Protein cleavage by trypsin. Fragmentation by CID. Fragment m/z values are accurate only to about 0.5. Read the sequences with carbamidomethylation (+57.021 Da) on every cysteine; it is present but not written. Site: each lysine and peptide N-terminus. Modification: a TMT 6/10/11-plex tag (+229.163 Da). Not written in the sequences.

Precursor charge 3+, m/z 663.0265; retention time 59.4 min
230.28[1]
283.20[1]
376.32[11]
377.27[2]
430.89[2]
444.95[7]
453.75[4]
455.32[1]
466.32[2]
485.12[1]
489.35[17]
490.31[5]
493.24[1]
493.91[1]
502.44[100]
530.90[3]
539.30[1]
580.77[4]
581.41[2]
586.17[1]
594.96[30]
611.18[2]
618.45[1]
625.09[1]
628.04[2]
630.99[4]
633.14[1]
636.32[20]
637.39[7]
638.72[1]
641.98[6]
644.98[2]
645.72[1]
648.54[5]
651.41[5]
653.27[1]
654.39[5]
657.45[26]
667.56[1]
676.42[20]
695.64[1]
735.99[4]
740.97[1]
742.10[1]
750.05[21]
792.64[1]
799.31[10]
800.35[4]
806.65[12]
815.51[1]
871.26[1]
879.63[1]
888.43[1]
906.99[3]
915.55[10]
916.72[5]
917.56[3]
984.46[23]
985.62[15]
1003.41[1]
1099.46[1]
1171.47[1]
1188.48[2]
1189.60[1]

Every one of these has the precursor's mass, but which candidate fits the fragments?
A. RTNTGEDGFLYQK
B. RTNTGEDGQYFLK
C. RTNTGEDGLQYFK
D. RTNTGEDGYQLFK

RTNTGEDGQYFLK, option B.

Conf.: very strong
Identified fragments:
y(1) +K	376.32
y(2) +L	489.35
y(3) +F	636.32
y(4) +Y	799.31
y(6) +GQ	984.46
b(6)²⁺	444.95
b(7)²⁺ +D	502.44
b(8)²⁺ +G	530.90
b(9)²⁺ +Q	594.96
b(10)²⁺ +Y	676.42
b(11)²⁺ +F	750.05
b(12)²⁺ +L	806.65
y(1) isotope	377.27
y(2) isotope	490.31
y(3) isotope	637.39
y(4) isotope	800.35
y(6) isotope	985.62